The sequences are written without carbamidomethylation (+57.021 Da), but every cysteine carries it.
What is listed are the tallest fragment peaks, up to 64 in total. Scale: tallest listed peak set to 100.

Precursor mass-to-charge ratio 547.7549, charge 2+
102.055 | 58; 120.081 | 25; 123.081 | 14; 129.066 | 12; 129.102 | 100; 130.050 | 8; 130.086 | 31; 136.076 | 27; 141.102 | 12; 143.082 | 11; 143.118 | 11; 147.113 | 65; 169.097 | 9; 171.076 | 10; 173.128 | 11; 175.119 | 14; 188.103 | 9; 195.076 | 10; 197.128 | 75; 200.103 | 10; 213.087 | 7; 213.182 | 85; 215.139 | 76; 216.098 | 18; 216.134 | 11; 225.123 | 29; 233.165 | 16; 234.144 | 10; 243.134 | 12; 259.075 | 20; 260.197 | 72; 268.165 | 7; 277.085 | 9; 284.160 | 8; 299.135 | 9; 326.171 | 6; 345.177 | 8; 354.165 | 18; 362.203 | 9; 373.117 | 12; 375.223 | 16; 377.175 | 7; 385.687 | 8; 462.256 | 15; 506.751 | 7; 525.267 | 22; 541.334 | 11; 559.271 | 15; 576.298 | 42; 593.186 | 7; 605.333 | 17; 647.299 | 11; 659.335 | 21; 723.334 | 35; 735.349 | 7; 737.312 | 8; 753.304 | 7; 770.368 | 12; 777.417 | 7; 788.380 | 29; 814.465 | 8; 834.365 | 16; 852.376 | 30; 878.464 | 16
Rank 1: ELEM[Oxidation]NSDLK
Confidence: very strong, 99%
Alternatives: none close
Modifications: oxidation on M4 | Mass error: -0.8 ppm | Cleavages seen: 7 of 8 | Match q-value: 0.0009 | Protein's organism: Homo sapiens | Measured neutral mass: 1093.495 Da
Annotation:
y1-H2O+	129.102
a2+	215.139
y2+	260.197
y1+	147.113
a1+	102.055
y5+	576.298
y6+	723.334
y1-NH3+	130.086
y7+	852.376
y7-CH4SO+	788.380
b2-H2O+	225.123
y6-CH4SO+	659.335
b3-H2O+	354.165
y3+	375.223
y7-H2O+	834.365
y4+	462.256
y5-NH3+	559.271
b2+	243.134

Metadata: The biological material was derived from Homo sapiens. Conditions of this sample: strain: U2OS; material: cell lysate pull-down (bound fraction); extract: nanotrap immunoprecipitation. The protein sample was treated with trypsin for digestion. Instrument = Q Exactive HF. Charge deconvolution was applied to those fragments whose charge was readable.